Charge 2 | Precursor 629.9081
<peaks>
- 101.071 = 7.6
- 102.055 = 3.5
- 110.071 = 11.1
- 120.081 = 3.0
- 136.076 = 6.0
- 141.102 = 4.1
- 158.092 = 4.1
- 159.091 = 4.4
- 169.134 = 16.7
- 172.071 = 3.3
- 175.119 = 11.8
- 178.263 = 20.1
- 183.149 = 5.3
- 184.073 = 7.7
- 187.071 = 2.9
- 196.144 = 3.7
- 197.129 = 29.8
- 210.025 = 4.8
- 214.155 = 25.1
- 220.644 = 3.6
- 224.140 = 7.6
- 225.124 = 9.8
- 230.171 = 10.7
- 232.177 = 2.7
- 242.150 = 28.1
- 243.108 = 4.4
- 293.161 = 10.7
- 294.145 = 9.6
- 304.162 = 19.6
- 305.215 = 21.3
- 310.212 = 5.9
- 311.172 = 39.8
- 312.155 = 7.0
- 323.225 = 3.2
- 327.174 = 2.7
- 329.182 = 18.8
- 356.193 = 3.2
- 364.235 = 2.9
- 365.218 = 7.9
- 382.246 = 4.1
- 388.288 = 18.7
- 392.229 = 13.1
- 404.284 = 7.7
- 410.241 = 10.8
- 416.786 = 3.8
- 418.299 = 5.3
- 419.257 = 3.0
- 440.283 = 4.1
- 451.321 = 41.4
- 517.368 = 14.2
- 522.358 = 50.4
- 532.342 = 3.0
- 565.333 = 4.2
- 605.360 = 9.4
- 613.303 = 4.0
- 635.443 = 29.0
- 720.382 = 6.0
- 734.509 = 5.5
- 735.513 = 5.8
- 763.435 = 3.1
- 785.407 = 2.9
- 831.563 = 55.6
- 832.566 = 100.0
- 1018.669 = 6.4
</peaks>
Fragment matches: y1 +K(tmtpro) (451.32), y2 +A (522.36), y3 +I (635.44), y4 +V (734.51), y5 +P (831.56), b2 +QL (242.15), b3 +S (329.18), b2-H2O (224.14), b2-NH3 (225.12), b3-H2O (311.17), b3-NH3 (312.16), b4-H2O (410.24), a1 (101.07), a2 (214.16), internal VP-CO (169.13), internal VP (197.13), internal PVI (310.21), cleaved tag (305.22)
Candidate: QLSVPVIAK(tmtpro)
How sure: 99%
Modifications: a TMTpro tag on K9
Share of listed intensity explained: 51%
Source protein: Titin (Ttn, A2ASS6)
Position in protein: 23923-23931
Species: Mus musculus
Measured neutral mass: 1257.802 Da

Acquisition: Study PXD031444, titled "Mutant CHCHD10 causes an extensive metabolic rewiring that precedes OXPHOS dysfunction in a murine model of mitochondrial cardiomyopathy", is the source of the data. The material is from Mus musculus. The sample: material: heart. Cleaved with trypsin. For these measurements the instrument was Orbitrap Fusion Lumos and fragmentation was done by HCD.